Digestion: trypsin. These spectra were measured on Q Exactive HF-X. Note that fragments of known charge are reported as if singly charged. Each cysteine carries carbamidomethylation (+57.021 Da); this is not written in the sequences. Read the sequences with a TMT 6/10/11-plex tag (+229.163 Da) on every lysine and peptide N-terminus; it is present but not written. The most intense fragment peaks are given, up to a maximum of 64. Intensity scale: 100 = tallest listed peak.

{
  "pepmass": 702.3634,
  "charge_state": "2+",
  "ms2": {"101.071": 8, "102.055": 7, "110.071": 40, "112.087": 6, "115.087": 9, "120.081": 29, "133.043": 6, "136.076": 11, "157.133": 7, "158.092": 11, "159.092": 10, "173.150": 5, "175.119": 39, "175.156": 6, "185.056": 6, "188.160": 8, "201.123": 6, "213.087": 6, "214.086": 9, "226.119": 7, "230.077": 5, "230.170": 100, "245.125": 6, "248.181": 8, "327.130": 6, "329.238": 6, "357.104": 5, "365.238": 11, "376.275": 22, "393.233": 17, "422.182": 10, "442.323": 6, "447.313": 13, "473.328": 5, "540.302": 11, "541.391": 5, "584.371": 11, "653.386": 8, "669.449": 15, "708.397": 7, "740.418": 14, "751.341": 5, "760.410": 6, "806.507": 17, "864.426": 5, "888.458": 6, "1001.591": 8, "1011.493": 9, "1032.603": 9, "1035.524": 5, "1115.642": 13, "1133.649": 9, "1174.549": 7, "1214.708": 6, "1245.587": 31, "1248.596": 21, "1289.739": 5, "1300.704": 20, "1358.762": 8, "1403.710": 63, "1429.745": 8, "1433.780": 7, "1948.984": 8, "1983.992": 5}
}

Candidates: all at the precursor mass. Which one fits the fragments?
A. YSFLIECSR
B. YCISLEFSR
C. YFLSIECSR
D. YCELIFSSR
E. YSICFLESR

C, sequence YFLSIECSR.

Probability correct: 0.99
Fragment assignments: 230.170: whole tag, 1403.710: p+, 175.119: y1+, 120.081: imm F, 393.233: b1+, 740.418: b4+, 158.092: y1-NH3+, 540.302: b2+, 365.238: a1+, 136.076: imm Y, 422.182: y3+, 1011.493: y8+, 653.386: b3+, 102.055: imm E, 112.087: imm R-NH3, 245.125: y2-NH3+, 133.043: imm C(cam), 751.341: y6+, 864.426: y7+